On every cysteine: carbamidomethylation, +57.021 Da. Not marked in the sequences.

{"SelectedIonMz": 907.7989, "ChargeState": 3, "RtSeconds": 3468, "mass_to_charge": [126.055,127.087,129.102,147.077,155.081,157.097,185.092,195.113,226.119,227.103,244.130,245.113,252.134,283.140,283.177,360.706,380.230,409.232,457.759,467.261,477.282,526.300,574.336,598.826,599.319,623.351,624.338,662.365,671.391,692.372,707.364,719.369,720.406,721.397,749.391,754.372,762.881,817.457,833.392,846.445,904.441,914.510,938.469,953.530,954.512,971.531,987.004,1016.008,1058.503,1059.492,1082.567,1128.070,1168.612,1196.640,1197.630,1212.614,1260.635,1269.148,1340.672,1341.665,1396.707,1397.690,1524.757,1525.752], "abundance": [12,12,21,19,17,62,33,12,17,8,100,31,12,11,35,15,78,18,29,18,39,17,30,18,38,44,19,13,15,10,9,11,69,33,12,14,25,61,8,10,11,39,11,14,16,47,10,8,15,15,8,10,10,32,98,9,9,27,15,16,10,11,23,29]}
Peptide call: SPPGKPQGPPPQGGNQPQ(+0.98)GPPPPPGKPQ
Match confidence: fairly high
Competing matches: none close
Mods: deamidation on Q18
Cleavages seen: 16 of 27
Observed mass: 2720.375 Da
Order taken from the database: S1-P2, P3-K5, P6-Q7, P10-Q12, G13-N15, P17-Q18, P24-K26
Ion assignments: {"internal PG-CO": 127.09, "y1": 147.08, "internal PG": 155.08, "a2": 157.10, "b2": 185.09, "internal PP": 195.11, "y2-H2O": 226.12, "y2-NH3": 227.10, "y2": 244.13, "internal PPG": 252.13, "internal PQG": 283.14, "internal PGK": 283.18, "y7^2": 360.71, "internal PPGK": 380.23, "y8^2": 409.23, "y9^2": 457.76, "b5": 467.26, "internal PPGKP": 477.28, "y5": 526.30, "internal PPPPGK": 574.34, "y12^2": 599.32, "y6": 623.35, "b7": 692.37, "y7": 720.41, "a8": 721.40, "b8": 749.39, "b16-NH3^2": 754.37, "b16^2": 762.88, "y8": 817.46, "b9": 846.45, "b19^2": 904.44, "y9": 914.51, "y19^2": 938.47, "y10-NH3": 954.51, "y10": 971.53, "y20^2": 987.00, "y23^2": 1128.07, "b12": 1168.61, "y12": 1197.63, "y26-NH3^2": 1260.64, "y26^2": 1269.15, "b15": 1396.71, "b16": 1524.76, "b16+i": 1525.75}

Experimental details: Species: Homo sapiens. Conditions of this sample: material: stimulated saliva; extract: LysC and trypsin digest; method: nano-LC C18 reversed phase, Q Exactive HF, top12 DDA HCD. For these spectra the fragmentation method was HCD.